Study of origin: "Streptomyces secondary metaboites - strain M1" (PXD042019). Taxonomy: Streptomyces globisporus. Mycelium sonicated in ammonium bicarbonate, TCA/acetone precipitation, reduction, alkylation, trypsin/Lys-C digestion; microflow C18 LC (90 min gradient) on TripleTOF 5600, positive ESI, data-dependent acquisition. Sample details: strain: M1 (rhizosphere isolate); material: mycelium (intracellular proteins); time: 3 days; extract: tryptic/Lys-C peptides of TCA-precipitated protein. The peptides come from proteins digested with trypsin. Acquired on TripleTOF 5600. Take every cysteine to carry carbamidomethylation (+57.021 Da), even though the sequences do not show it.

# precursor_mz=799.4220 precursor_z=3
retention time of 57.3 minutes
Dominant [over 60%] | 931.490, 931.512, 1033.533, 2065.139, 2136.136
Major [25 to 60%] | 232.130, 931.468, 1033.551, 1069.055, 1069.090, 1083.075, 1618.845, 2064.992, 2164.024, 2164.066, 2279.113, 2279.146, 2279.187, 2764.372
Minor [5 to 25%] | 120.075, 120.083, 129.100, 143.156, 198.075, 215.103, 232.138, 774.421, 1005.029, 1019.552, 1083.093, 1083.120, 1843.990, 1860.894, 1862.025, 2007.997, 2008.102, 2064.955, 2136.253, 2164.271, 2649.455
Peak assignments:
- 232.130: y2 +NV
- 774.421: b15²⁺
- 931.490: b18²⁺ +AQD
- 1005.029: b19²⁺ +F
- 1033.533: b20²⁺ +G
- 1083.075: b21²⁺ +V
- 2279.187: b22 +N
- 215.103: y2-NH3
- 1843.990: b18-H2O
- 120.083: immonium F
Top hit: FRAIGQGYASGLRGIAQDFGVNV - 0.90
Mods: none
Formula: C107H166N32O31
Error: +1.9 ppm
Backbone bonds with an ion: 6 of 22
Neutral mass: 2395.244 Da
Residues whose order the peaks leave open: F1-I15, A16-D18